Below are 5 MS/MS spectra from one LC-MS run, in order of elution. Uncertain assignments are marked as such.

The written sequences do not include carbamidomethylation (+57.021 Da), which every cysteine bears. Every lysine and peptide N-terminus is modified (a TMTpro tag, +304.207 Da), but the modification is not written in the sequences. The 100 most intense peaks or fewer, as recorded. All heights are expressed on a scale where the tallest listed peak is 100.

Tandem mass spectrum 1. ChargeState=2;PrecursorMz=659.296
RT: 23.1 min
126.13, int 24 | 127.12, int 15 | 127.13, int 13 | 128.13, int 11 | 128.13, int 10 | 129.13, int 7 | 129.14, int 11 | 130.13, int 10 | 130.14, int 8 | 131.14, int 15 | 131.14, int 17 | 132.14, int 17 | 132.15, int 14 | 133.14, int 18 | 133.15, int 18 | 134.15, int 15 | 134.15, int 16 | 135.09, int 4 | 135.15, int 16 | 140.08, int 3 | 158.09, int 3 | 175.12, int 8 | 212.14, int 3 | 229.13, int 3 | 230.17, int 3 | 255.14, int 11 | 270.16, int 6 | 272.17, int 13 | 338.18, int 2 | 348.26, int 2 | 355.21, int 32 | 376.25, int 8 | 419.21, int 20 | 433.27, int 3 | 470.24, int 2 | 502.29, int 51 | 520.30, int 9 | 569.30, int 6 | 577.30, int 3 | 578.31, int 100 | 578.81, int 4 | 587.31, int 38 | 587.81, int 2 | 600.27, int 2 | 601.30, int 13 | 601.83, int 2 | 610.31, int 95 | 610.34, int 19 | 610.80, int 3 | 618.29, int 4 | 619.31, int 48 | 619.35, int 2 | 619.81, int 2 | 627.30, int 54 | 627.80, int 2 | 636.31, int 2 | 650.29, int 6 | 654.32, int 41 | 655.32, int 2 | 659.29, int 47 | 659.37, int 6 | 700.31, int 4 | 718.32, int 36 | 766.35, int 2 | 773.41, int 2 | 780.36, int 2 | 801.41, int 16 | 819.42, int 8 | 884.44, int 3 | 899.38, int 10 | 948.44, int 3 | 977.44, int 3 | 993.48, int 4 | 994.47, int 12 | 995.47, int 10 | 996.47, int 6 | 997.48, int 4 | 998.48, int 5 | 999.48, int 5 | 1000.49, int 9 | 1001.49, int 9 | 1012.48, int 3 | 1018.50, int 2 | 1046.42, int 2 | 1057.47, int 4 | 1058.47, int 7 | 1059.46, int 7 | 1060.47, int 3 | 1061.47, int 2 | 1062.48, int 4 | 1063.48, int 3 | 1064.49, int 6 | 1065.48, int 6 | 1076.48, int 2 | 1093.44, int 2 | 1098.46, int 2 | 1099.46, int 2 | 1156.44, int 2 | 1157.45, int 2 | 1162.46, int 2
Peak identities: 175.12 y1 | 272.17 y2 | 419.21 y3 | 718.32 y6 | 376.25 b1 | 433.27 b2 | 600.27 b3 | 899.38 b6 | 1046.42 b7 | 158.09 y1-NH3 | 255.14 y2-NH3 | 355.21 y3-CH4SO | 470.24 y4-CH4SO | 654.32 y6-CH4SO | 700.31 y6-H2O | 502.29 b3-H3PO4 | 766.35 b5-H2O | 801.41 b6-H3PO4 | 948.44 b7-H3PO4 | 348.26 a1 | 610.31 precursor-H3PO4 2+ | 627.30 precursor-CH4SO 2+ | 650.29 precursor-H2O 2+ | 659.29 precursor 2+ | 126.13 reporter | 127.12 reporter | 127.13 reporter | 128.13 reporter | 128.13 reporter | 129.13 reporter | 129.14 reporter | 130.13 reporter | 130.14 reporter | 131.14 reporter | 131.14 reporter | 132.14 reporter | 132.15 reporter | 133.14 reporter | 133.15 reporter | 134.15 reporter | 134.15 reporter | 135.15 reporter | 610.80 precursor-H3PO4 2+ M+1 | 627.80 precursor-CH4SO 2+ M+1 | 655.32 y6-CH4SO M+1
Interpretation: AGS[Phospho]PSDM[Oxidation]PR (99%)
Calculated mass: 1316.5757 Da; Intensity explained: 63%; Species: Homo sapiens

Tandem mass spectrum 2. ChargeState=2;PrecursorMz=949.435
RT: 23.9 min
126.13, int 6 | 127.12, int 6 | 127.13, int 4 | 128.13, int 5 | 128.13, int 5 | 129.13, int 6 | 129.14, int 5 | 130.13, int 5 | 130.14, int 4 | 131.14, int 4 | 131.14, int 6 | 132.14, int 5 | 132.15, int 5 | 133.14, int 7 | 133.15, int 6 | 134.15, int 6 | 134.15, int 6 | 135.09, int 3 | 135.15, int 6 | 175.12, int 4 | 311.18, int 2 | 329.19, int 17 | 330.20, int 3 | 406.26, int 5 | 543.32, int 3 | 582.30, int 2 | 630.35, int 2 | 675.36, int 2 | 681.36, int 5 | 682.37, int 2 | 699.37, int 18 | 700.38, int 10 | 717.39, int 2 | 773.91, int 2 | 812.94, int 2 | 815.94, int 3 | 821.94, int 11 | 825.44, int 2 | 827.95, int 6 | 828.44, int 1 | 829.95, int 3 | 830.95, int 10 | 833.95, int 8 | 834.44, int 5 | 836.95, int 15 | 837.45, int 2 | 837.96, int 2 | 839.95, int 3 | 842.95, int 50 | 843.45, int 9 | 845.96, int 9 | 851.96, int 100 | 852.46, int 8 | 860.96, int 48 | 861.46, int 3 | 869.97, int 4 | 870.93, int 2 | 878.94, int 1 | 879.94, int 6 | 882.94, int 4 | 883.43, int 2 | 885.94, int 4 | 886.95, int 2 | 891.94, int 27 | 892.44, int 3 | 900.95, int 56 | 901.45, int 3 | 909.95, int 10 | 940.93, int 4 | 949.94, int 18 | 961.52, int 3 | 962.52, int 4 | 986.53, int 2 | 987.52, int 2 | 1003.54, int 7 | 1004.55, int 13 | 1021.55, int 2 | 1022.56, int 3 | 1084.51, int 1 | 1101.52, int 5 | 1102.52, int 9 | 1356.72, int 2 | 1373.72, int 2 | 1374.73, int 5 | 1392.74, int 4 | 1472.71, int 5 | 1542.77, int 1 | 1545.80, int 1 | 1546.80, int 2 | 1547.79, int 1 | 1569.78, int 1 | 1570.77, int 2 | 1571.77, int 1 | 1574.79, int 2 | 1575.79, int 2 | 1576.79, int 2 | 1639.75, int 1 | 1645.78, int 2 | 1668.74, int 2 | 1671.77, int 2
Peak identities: 175.12 y1 | 329.19 y3 | 1101.52 y10 | 406.26 b1 | 543.32 b2 | 630.35 b3 | 311.18 y3-H2O | 582.30 y6-H3PO4 | 1003.54 y10-H3PO4 | 699.37 b4-H3PO4 | 126.13 reporter | 127.12 reporter | 127.13 reporter | 128.13 reporter | 128.13 reporter | 129.13 reporter | 129.14 reporter | 130.13 reporter | 130.14 reporter | 131.14 reporter | 131.14 reporter | 132.14 reporter | 132.15 reporter | 133.14 reporter | 133.15 reporter | 134.15 reporter | 134.15 reporter | 135.15 reporter | 330.20 y3 M+1 | 700.38 b4-H3PO4 M+1
Interpretation: THSS[Phospho]PPRAPSS[Phospho]PGR (85%)
Calculated mass: 1896.8569 Da; Intensity explained: 24%; Species: Homo sapiens

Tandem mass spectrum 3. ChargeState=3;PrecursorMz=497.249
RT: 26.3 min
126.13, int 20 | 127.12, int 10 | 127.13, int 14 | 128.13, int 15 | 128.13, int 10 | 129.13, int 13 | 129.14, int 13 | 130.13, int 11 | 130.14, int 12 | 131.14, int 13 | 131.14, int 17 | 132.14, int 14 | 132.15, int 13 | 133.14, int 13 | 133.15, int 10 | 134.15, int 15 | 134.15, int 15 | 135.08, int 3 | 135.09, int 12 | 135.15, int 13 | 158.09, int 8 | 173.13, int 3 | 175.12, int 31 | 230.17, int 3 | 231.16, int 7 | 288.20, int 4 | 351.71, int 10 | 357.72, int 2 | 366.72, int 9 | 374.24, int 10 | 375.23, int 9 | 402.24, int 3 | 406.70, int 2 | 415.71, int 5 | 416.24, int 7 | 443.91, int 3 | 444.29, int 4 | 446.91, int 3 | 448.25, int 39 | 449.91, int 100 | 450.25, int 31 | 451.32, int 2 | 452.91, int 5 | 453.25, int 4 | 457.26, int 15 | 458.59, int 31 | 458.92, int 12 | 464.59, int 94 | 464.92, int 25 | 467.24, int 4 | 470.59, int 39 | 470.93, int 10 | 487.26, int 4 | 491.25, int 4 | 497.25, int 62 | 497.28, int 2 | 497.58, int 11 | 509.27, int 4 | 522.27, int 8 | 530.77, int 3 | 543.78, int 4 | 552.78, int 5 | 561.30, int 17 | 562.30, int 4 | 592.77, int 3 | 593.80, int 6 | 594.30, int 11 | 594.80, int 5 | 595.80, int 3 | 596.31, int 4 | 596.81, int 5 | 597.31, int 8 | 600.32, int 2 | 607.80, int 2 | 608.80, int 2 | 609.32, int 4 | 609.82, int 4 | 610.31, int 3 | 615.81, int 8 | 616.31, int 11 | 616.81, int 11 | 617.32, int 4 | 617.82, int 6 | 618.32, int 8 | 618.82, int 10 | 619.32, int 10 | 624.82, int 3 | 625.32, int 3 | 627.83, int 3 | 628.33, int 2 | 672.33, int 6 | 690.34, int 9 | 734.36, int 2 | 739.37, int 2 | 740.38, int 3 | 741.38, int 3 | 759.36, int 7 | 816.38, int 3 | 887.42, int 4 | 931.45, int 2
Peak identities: 175.12 y1 | 288.20 y2 | 561.30 y5 | 690.34 y6 | 231.16 b1 2+ | 158.09 y1-NH3 | 672.33 y6-H2O | 759.36 y7-H3PO4 | 931.45 y9-H3PO4 | 351.71 b4-H3PO4 2+ | 416.24 b5-H3PO4 2+ | 509.27 b7-H3PO4 2+ | 552.78 b8-H3PO4 2+ | 592.77 b8-H2O 2+ | 609.32 b9-H3PO4 2+ | 464.59 precursor-H3PO4 3+ | 491.25 precursor-H2O 3+ | 497.25 precursor 3+ | 126.13 reporter | 127.12 reporter | 127.13 reporter | 128.13 reporter | 128.13 reporter | 129.13 reporter | 129.14 reporter | 130.13 reporter | 130.14 reporter | 131.14 reporter | 131.14 reporter | 132.14 reporter | 132.15 reporter | 133.14 reporter | 133.15 reporter | 134.15 reporter | 134.15 reporter | 135.15 reporter | 464.92 precursor-H3PO4 3+ M+1 | 497.58 precursor 3+ M+1 | 562.30 y5 M+1 | 609.82 b9-H3PO4 2+ M+1
Interpretation: RATS[Phospho]EGESLR (95%)
Calculated mass: 1488.7258 Da; Intensity explained: 52%; Species: Homo sapiens

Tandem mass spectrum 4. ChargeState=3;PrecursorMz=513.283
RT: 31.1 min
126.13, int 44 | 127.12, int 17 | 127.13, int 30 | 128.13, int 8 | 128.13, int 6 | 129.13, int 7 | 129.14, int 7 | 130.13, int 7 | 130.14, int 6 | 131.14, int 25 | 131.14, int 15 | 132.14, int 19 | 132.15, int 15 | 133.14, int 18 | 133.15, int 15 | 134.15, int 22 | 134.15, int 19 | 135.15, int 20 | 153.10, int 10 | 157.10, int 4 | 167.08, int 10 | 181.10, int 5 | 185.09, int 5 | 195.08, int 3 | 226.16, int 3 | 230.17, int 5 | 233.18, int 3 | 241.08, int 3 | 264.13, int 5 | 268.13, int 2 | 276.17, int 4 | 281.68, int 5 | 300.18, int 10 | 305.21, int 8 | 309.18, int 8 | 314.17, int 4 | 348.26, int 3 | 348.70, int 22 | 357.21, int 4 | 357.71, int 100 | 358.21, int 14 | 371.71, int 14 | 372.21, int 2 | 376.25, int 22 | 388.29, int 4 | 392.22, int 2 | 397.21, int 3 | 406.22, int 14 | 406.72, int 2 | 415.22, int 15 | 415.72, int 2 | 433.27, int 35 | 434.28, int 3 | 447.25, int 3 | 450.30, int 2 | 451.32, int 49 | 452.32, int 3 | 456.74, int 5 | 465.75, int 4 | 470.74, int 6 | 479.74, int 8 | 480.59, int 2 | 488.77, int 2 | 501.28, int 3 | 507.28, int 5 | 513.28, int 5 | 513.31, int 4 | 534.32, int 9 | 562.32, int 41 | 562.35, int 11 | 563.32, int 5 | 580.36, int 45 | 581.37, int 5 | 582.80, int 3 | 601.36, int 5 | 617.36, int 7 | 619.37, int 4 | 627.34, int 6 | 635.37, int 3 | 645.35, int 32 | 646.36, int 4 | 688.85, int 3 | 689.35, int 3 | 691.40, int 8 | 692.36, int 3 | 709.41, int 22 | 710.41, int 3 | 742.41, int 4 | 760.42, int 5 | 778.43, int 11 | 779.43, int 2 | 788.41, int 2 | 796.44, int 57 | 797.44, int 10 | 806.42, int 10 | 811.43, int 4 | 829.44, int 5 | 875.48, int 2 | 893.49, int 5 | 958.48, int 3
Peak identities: 451.32 y1 | 226.16 y1 2+ | 580.36 y2 | 709.41 y3 | 796.44 y4 | 893.49 y5 | 447.25 y5 2+ | 645.35 b4 | 742.41 b5 | 829.44 b6 | 958.48 b7 | 562.35 y2-H2O | 281.68 y2-H2O 2+ | 691.40 y3-H2O | 778.43 y4-H2O | 875.48 y5-H2O | 627.34 b4-H2O | 811.43 b6-H2O | 617.36 a4 | 507.28 precursor-H2O 3+ | 513.28 precursor 3+ | 305.21 intact tag | 126.13 reporter | 127.12 reporter | 127.13 reporter | 128.13 reporter | 128.13 reporter | 129.13 reporter | 129.14 reporter | 130.13 reporter | 130.14 reporter | 131.14 reporter | 131.14 reporter | 132.14 reporter | 132.15 reporter | 133.14 reporter | 133.15 reporter | 134.15 reporter | 134.15 reporter | 135.15 reporter | 452.32 y1 M+1 | 581.37 y2 M+1 | 646.36 b4 M+1 | 710.41 y3 M+1 | 779.43 y4-H2O M+1 | 797.44 y4 M+1
Interpretation: GDAPPSEEK (75%)

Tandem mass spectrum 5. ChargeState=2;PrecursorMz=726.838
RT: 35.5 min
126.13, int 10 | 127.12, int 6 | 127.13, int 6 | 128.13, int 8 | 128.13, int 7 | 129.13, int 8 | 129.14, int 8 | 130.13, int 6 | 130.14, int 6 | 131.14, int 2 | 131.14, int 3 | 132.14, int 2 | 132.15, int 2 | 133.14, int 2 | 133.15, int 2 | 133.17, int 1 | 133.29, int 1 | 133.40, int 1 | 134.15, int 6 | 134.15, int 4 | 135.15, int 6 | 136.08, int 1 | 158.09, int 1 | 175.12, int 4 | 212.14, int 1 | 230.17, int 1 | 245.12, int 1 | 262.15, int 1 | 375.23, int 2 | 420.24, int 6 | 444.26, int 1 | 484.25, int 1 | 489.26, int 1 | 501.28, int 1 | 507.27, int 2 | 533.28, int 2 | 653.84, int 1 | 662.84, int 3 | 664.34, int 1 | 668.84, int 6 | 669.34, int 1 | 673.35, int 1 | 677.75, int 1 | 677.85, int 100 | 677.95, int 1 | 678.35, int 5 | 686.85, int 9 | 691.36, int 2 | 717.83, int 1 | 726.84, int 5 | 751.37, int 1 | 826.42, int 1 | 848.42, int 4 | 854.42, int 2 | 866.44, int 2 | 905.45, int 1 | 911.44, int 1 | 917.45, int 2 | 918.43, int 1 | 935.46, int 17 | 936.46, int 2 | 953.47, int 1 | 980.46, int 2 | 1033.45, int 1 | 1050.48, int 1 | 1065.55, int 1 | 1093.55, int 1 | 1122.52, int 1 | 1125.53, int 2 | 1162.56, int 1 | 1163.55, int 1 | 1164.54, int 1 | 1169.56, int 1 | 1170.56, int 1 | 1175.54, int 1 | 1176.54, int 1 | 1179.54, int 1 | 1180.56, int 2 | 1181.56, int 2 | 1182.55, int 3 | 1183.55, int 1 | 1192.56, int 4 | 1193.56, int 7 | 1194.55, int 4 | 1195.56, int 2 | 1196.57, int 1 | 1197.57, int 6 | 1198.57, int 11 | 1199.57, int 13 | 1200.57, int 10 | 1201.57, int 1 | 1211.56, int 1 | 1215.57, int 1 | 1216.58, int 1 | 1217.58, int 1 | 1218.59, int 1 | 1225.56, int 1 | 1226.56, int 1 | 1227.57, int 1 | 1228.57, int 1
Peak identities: 175.12 y1 | 262.15 y2 | 375.23 y3 | 420.24 b1 | 507.27 b2 | 691.36 b4 | 854.42 b5 | 911.44 b6 | 158.09 y1-NH3 | 245.12 y2-NH3 | 444.26 y4-H3PO4 | 501.28 y5-H3PO4 | 664.34 y6-H3PO4 | 751.37 y7-H3PO4 | 848.42 y8-H3PO4 | 935.46 y9-H3PO4 | 489.26 b2-H2O | 673.35 b4-H2O | 980.46 b7-H3PO4 | 1093.55 b8-H3PO4 | 826.42 a5 | 677.85 precursor-H3PO4 2+ | 717.83 precursor-H2O 2+ | 726.84 precursor 2+ | 136.08 Imm-Y | 126.13 reporter | 127.12 reporter | 127.13 reporter | 128.13 reporter | 128.13 reporter | 129.13 reporter | 129.14 reporter | 130.13 reporter | 130.14 reporter | 131.14 reporter | 131.14 reporter | 132.14 reporter | 132.15 reporter | 133.14 reporter | 133.15 reporter | 134.15 reporter | 134.15 reporter | 135.15 reporter | 678.35 precursor-H3PO4 2+ M+1 | 936.46 y9-H3PO4 M+1
Interpretation: DSPSYGS[Phospho]LSR (98%)
Calculated mass: 1451.6618 Da; Intensity explained: 70%; Species: Homo sapiens

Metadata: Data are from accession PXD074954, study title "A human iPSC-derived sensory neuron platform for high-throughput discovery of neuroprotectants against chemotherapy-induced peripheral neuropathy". Derived from Homo sapiens. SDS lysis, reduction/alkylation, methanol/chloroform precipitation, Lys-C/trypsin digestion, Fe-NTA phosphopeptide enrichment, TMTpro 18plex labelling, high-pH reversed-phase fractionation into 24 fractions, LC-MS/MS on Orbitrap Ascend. The sample: run type: fraction series; extract: Fe-NTA phosphopeptide enrichment; fraction: 19. The enzyme used for digestion was trypsin. Run on Orbitrap Ascend, fragmented with HCD.